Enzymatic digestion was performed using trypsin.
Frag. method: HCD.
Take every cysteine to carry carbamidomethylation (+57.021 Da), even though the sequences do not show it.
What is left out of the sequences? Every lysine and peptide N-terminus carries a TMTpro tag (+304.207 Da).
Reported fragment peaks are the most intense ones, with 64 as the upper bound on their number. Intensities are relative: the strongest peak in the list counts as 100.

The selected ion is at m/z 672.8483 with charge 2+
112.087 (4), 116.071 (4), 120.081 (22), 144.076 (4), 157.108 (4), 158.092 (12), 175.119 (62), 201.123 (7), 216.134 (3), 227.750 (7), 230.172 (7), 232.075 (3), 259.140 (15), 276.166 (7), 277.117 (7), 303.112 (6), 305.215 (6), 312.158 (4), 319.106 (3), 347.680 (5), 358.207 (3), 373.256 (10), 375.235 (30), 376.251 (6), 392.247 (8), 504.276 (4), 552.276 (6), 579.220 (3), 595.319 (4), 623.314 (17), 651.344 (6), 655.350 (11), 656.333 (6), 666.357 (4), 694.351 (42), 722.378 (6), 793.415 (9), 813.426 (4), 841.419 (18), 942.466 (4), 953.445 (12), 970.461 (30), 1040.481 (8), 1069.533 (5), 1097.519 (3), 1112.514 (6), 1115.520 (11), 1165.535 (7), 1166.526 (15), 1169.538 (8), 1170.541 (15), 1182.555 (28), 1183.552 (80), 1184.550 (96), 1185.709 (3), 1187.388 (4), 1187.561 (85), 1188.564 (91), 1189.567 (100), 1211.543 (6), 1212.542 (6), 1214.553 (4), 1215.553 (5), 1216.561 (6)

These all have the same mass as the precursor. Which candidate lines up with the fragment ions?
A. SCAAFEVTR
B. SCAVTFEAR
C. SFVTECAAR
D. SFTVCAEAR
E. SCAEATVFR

A, that is, SCAAFEVTR.

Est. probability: 99%
What each peak is: y1 +R = 175.12, y2 +T = 276.17, y3 +V = 375.24, y4 +E = 504.28, y5 +F = 651.34, y6 +A = 722.38, y7 +A = 793.42, y8 +C = 953.45, b1 +S = 392.25, b2 +C = 552.28, b3 +A = 623.31, b4 +A = 694.35, b5 +F = 841.42, b6 +E = 970.46, b7 +V = 1069.53, y1-H2O = 157.11, y1-NH3 = 158.09, y2-NH3 = 259.14, y3-NH3 = 358.21, a3 = 595.32, a4 = 666.36, a5 = 813.43, a6 = 942.47, internal CAA = 303.11, R-NH3 immonium = 112.09, F immonium = 120.08, tag ion = 305.22